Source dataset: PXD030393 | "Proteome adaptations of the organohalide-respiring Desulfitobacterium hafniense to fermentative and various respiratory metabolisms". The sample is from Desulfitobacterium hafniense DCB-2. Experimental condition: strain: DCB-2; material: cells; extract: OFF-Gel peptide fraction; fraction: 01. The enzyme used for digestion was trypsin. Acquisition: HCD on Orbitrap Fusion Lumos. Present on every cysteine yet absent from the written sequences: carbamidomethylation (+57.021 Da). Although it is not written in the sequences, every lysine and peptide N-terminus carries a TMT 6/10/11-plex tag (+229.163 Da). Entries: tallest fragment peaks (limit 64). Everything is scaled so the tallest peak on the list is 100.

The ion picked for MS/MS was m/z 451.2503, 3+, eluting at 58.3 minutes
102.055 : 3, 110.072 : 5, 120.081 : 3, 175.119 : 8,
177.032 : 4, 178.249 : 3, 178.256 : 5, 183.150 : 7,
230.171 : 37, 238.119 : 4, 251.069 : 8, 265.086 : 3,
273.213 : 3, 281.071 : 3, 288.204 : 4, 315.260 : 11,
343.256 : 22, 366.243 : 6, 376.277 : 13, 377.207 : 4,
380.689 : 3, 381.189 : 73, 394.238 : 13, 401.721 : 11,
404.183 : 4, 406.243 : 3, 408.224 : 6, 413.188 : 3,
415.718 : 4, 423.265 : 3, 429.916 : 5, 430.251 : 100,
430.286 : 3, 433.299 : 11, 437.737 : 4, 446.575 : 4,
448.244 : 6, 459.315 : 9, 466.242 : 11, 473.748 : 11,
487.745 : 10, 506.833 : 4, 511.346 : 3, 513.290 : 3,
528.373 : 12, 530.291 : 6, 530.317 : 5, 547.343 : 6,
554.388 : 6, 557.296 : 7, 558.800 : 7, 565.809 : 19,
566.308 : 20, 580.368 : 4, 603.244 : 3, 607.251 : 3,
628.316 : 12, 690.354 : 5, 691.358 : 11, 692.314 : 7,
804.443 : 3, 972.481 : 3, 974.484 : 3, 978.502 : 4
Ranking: {"M[Oxidation]AEDLNGK": 0.90}
Modified residues: oxidation on M1 | Chemical formula: C51[13C]8H100N12[15N]2O19S | Monoisotopic mass: 1350.7219 Da | Intensity explained: 18% | Bonds covered: 6 of 7 | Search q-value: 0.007 | Protein's organism: Desulfitobacterium hafniense | Residues the ladder does not order: E3-D4
Interpreted peaks: {"y1": 376.28, "y2": 433.30, "y3": 547.34, "b1": 377.21, "b2": 448.24, "b4": 692.31, "y3-NH3": 530.32, "b3-CH4SO": 513.29, "b4-CH4SO": 628.32, "prec-CH4SO+++": 429.92, "imm E": 102.06, "cleaved tag": 230.17}